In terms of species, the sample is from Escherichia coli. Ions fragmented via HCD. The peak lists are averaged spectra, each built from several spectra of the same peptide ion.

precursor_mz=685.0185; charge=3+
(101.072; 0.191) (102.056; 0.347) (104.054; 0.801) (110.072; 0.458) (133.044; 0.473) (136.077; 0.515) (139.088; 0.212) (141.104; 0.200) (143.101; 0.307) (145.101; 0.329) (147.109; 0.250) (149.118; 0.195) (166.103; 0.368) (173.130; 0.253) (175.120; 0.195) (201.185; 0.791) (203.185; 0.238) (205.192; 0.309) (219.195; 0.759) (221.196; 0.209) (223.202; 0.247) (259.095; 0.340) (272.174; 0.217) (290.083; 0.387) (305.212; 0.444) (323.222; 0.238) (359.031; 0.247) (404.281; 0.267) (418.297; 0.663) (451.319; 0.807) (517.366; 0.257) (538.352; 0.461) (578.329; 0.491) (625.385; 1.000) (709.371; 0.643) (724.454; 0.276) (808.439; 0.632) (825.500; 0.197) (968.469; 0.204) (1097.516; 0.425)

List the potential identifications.
[+304.2054]-LC[+57.0215]MVC[+57.0215]EMTVSSK[+304.2054] 99%

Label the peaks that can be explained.
y1 451.319; y2 538.352; y3 625.385; y4 724.454; y5 825.500; b1 418.297; b2 578.329; b3 709.371; b4 808.439; b5 968.469; b6 1097.516; int(C[+57.0215]E) 290.083; Imm-E 102.056; Imm-M 104.054; Imm-C(cam) 133.044; intact tag 305.212

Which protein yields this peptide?
Ribonuclease R (rnr, P21499), residues 351 to 362.

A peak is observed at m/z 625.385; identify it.
mz=625.385; ion=y3; description=the last 3 residues (SSK), charge 1+

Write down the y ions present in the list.
y1, y2, y3, y4 and y5.

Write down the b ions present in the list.
b1, b2, b3, b4, b5 and b6.